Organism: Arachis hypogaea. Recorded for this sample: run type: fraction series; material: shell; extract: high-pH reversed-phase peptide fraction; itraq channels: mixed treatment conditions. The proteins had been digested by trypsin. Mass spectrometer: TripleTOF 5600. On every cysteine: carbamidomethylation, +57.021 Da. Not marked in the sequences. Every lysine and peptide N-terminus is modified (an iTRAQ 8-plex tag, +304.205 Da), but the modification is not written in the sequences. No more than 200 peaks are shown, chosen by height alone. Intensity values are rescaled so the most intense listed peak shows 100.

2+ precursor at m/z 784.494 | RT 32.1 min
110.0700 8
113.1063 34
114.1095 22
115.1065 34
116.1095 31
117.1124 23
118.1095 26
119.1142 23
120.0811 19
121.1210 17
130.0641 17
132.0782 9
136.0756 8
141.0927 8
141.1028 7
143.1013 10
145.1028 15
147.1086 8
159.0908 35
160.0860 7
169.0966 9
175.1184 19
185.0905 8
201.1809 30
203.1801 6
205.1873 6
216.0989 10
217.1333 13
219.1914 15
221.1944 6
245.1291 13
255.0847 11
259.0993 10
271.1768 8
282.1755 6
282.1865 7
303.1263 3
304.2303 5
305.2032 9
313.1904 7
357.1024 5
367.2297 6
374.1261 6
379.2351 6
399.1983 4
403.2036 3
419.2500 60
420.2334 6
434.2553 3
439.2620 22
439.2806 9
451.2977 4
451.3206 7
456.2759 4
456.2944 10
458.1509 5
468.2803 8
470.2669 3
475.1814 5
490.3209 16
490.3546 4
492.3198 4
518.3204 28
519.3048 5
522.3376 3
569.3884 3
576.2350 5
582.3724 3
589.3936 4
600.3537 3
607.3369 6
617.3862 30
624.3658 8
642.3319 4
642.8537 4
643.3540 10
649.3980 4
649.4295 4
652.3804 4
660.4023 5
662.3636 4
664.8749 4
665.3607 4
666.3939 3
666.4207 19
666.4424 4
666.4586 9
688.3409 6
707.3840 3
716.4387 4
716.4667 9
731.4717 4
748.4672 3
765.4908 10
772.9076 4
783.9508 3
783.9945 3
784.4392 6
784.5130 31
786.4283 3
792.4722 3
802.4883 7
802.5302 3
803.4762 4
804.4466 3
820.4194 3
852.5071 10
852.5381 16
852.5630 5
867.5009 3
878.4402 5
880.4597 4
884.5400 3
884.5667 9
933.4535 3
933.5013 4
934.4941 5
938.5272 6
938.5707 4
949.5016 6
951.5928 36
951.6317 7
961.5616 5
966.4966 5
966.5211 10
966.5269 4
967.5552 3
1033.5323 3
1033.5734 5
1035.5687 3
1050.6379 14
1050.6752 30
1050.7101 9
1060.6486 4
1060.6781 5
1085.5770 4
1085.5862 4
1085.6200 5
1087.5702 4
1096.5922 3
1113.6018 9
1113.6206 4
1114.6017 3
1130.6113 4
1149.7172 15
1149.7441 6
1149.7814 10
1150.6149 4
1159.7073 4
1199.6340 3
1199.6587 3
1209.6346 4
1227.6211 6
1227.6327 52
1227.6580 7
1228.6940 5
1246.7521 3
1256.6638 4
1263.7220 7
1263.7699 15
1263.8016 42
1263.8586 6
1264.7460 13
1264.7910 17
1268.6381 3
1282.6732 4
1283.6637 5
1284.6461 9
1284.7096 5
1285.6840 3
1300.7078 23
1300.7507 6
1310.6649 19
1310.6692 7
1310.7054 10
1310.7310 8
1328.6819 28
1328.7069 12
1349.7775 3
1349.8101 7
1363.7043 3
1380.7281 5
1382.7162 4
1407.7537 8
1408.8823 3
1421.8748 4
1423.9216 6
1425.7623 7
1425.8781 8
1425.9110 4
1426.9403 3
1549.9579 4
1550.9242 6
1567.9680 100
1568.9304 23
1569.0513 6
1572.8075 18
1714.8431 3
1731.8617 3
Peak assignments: 175.1184 [y1 +R]; 456.2944 [y4 +PAL]; 666.4207 [y6 +PL]; 765.4908 [y7 +V]; 852.5381 [y8 +S]; 951.5928 [y9 +V]; 1050.6752 [y10 +V]; 1149.7441 [y11 +V]; 419.2500 [b1 +N]; 518.3204 [b2 +V]; 617.3862 [b3 +V]; 716.4667 [b4 +V]; 803.4762 [b5 +S]; 271.1768 [y2-NH3]; 439.2620 [y4-NH3]; 649.3980 [y6-NH3]; 748.4672 [y7-NH3]; 600.3537 [b3-NH3]; 884.5667 [b6-H2O]; 1263.7699 [b10-NH3]; 490.3209 [a2]; 589.3936 [a3]; 1567.9680 [parent]; 379.2351 [PLPA internal]; 113.1063 [tag reporter]; 114.1095 [tag reporter]; 115.1065 [tag reporter]; 116.1095 [tag reporter]; 117.1124 [tag reporter]; 118.1095 [tag reporter]; 119.1142 [tag reporter]; 121.1210 [tag reporter]
Assignment: NVVVSVPLPALR
Conf.: 99%
Mods: only the fixed ones
Calculated mass: 1566.9764 Da
Share of listed intensity explained: 35%
Bond coverage: 8 of 11
Observed mass: 1566.973 Da
Residues the ladder does not order: P7-L8, P9-L11